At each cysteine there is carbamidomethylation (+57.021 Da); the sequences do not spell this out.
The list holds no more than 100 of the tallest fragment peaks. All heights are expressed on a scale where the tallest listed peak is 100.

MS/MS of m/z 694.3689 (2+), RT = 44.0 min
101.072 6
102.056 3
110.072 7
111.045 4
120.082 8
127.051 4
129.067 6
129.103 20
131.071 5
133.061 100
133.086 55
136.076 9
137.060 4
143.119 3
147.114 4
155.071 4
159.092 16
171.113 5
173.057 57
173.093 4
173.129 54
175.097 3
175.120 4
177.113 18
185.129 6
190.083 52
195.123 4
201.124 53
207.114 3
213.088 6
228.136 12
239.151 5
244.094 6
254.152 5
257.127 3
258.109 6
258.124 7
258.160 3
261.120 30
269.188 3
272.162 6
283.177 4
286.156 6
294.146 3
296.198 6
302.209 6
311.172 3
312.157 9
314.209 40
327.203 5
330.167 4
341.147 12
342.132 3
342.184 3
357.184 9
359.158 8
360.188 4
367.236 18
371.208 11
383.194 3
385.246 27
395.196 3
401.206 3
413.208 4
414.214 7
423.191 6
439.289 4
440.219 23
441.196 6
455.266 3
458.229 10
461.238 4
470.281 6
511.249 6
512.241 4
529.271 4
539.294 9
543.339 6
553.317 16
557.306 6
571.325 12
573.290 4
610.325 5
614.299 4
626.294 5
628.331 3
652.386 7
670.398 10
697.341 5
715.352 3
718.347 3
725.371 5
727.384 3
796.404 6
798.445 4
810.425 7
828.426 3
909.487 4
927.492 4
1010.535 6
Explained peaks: 101.072: imm(Q), 102.056: imm(E), 129.067: int AG, 133.061: y1, 143.119: int VA-28, 159.092: imm(W), 171.113: int VA, 173.057: y2-17, 173.129: a2, 185.129: int LA, 190.083: y2, 201.124: b2, 228.136: int VQ, 244.094: y3-17, 254.152: int TVA-18, 258.109: int QE, 258.124: int AW, 258.160: int WV-28, 261.120: y3, 272.162: int TVA, 286.156: int WV, 296.198: b3-18, 312.157: int ETV-18, 314.209: b3, 330.167: int ETV, 341.147: int QET-18, 359.158: int QET, 360.188: y4, 367.236: b4-18, 371.208: int LAW, 385.246: b4, 401.206: int ETVA, 414.214: int WVQ, 458.229: int VQET, 461.238: y5, 470.281: int LAWV, 553.317: b5-18, 571.325: b5, 652.386: b6-18, 670.398: b6, 718.347: y7, 798.445: b7, 909.487: b8-18, 927.492: b8, 1010.535: b9-18
Possible identities:
1) SILAWVQETVAGN, probability 99%
Formula: C62H98N16O20
Precursor error: +6.4 ppm
Cleavage: one end was not made by the enzyme

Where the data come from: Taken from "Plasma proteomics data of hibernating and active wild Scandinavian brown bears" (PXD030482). Sample source (organism): Ursus arctos arctos. Sample details: material: blood plasma (EDTA); extract: 50K MWCO filter permeate. The proteins were cleaved with trypsin. The instrument was Q Exactive HF, and the fragmentation method was HCD.